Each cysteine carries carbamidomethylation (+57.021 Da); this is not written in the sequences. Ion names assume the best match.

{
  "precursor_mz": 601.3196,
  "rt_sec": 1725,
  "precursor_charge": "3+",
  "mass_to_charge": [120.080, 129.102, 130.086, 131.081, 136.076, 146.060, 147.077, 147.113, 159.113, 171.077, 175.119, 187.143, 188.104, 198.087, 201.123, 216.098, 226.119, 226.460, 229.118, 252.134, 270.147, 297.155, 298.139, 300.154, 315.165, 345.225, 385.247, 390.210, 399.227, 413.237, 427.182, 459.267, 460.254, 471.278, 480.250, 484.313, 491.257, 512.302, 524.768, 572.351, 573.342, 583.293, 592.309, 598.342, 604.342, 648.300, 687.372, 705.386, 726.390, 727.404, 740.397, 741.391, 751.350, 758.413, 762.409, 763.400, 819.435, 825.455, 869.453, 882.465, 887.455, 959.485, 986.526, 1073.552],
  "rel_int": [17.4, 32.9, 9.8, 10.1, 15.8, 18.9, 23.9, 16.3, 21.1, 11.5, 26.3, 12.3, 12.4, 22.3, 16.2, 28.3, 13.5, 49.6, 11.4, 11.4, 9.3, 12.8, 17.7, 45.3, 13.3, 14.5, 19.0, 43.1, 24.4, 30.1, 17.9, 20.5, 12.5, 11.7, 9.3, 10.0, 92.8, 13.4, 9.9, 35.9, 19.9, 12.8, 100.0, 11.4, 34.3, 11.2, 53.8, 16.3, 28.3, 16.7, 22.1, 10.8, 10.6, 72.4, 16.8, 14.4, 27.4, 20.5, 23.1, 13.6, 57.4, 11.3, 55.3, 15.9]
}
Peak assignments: Imm-F 120.080, y1 175.119, a2 187.143, int(GTG-H2O) 198.087, int(GTG) 216.098, int(GVGT) 315.165, y4 390.210, b8^2 413.237, y11-H2O^2 480.250, y5 491.257, b5 598.342, y6 604.342, y7-H2O 687.372, y7 705.386, b7 726.390, y8 762.409, y9 819.435, b8 825.455, y11-H2O 959.485
Proposed sequence: ITHFVAGVGTGGTITGTGR [probable, 90%]
Modified residues: none
Elemental formula: C78H128N24O25
Theoretical neutral mass: 1800.9482 Da
Cleavages seen: 10 of 18
Residues the ladder does not order: I1-V5, A6-G7, G9-T10, G16-G18

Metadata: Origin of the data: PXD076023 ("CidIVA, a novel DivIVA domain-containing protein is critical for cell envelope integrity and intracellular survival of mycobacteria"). Sample conditions: organism: Mycobacterium smegmatis; material: cell lysate immunoprecipitate; treatment: anti-FLAG pull-down; time: 12 h growth. The proteins were cleaved with trypsin. For these measurements the instrument was orbitrap and fragmentation was done by HCD.